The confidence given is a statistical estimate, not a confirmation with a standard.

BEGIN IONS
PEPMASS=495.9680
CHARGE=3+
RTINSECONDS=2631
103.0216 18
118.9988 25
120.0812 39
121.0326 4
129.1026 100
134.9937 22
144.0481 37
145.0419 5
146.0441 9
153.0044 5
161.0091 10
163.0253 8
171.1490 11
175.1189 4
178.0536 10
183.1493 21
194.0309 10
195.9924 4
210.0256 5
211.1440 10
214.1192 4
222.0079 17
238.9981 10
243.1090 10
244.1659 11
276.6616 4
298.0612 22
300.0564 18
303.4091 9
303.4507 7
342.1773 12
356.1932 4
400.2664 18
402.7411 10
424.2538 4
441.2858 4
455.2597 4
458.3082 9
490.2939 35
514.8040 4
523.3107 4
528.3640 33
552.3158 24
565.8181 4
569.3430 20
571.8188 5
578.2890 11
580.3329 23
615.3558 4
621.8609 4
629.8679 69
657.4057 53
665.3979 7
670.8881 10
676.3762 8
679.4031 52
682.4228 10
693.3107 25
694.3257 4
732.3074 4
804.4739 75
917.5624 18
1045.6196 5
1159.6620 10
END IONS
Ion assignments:
- 129.10: y1-H2O
- 804.47: y6
- 629.87: y10++
- 657.41: y5
- 679.40: y11++
- 120.08: Imm-F
- 490.29: precursor-NH3+++
- 528.36: y4
- 552.32: b5-NH3
- 580.33: y9++
- 569.34: b5
- 917.56: y7
- 400.27: y3
- 342.18: int VNQ
- 244.17: y2
- 243.11: int NQ
- 402.74: y6++
- 670.89: y11-NH3++
- 682.42: b6
- 1159.66: y9
- 211.14: b2-NH3
- 665.40: b6-NH3
- 571.82: y9-NH3++
- 1045.62: y8
- 276.66: b5-NH3++
- 523.31: y8++
- 441.29: b4
- 424.25: b4-NH3
- 514.80: y8-NH3++
- 356.19: int NQL
- 214.12: int VN
- 455.26: int VNQL
Sequence: KVVNQLFEKRPK
Estimated probability: 0.99
Chemical formula: C68H116N20O17
Monoisotopic mass: 1484.8827 Da
Mass error: -0.4 ppm
Matched intensity: 65%
Source protein: 60S ribosomal protein L7a (Dvir\GJ16679, B4M825)
Location: 31-42
Taxon: Drosophila virilis

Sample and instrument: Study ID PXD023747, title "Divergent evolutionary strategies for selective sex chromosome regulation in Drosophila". Sample: Drosophila virilis. The peptides result from digestion with trypsin. Spectra from Q Exactive HF, fragmentation method HCD.